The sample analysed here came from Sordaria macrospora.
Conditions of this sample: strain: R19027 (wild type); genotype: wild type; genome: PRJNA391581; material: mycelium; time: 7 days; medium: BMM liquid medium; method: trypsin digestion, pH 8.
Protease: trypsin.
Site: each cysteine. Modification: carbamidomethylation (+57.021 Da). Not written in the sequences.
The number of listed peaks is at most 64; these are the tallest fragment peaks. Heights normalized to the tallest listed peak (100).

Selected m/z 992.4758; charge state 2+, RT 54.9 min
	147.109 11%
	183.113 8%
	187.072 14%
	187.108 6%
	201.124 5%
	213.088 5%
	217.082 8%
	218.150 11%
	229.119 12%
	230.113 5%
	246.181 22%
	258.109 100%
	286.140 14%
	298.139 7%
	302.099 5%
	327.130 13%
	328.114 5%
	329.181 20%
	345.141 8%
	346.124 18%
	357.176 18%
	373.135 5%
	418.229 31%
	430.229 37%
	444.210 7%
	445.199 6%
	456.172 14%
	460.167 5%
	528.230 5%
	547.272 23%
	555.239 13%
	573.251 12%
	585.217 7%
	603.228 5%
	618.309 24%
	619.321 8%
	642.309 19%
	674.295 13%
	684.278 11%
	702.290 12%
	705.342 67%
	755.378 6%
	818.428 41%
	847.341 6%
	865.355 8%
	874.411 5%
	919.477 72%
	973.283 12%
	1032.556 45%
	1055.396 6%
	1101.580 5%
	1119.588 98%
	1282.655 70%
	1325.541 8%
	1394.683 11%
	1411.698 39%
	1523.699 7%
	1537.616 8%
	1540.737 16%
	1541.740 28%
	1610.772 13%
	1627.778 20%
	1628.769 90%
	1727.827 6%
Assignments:
ion	m/z
y2	246.181
y4	418.229
y5	547.272
y6	618.309
y7	705.342
y8	818.428
y9	919.477
y10	1032.556
y11	1119.588
y12	1282.655
y13	1411.698
y14	1540.737
y15	1627.778
b3	258.109
b4	357.176
b5	444.210
b6	573.251
b7	702.290
b8	865.355
y11-H2O	1101.580
y14-NH3	1523.699
b6-H2O	555.239
b7-H2O	684.278
b8-H2O	847.341
a3	230.113
a4	329.181
a7	674.295
internal-SL-H2O	183.113
internal-GE	187.072
internal-VS	187.108
internal-SL	201.124
internal-SE	217.082
internal-EV	229.119
internal-GEV	286.140
internal-EGD	302.099
internal-SEE-H2O	328.114
internal-SAEG	345.141
internal-SEE	346.124
internal-AEGD	373.135
y14 isotope	1541.740
Call: AGEVSEEYSLTLSAEGDVK [very high]
Error: +2.5 ppm | Intensity explained: 75% | Backbone bonds with an ion: 14 of 18 | Protein's organism: Sordaria macrospora | Observed mass: 1982.937 Da | Cleavage: one end was not made by the enzyme